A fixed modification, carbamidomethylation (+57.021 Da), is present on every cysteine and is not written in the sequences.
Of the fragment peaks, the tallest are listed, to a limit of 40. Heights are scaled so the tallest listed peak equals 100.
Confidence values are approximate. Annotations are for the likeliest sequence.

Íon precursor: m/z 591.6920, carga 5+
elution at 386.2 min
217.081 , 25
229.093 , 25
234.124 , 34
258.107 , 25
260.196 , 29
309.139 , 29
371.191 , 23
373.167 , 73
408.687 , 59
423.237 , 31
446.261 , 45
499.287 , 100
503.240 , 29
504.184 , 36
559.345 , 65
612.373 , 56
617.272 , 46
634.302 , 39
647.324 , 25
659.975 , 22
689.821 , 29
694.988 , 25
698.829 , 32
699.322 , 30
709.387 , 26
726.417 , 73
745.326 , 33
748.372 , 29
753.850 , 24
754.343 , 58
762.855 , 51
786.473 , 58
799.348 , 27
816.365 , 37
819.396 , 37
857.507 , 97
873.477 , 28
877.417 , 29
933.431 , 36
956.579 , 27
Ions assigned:
423.237 → y3 +FTR
647.324 → y5 +SH
748.372 → y6 +T
877.417 → y7 +E
634.302 → y10++ +FDK
698.829 → y11++ +E
762.855 → y12++ +Q
819.396 → y13++ +L
933.431 → y15++ +NN
499.287 → b5
612.373 → b6 +L
726.417 → b7 +N
873.477 → b8 +F
689.821 → y11-H2O++
753.850 → y12-H2O++
754.343 → y12-NH3++
709.387 → b7-NH3
217.081 → int(SE)
229.093 → int(NN)
258.107 → int(QE)
371.191 → int(LQE)
Plausible peptides:
  KLGEALNFSENNLQEFDKETSHFTR [very high]
Intensity explained: 50% | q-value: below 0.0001 | Source protein: Expressed protein (TRIADDRAFT_63551, B3RIK7)
Probable second peptide in the scan: QCASGLQAVANIIGEIK (3+, m/z 591.32): y2 260.196, y4 446.261, b5 504.184, y5 559.345, b6 617.272, b7 745.326, y7 786.473, b8 816.365, y8 857.507, y9 956.579

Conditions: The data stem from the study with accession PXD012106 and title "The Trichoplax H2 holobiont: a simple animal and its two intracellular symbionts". The sample under study is from Trichoplax sp. H2. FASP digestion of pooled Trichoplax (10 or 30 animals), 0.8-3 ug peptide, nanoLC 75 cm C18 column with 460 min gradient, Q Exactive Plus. The sample: material: whole animals. The digest was prepared with trypsin. MS/MS fragmentation: HCD.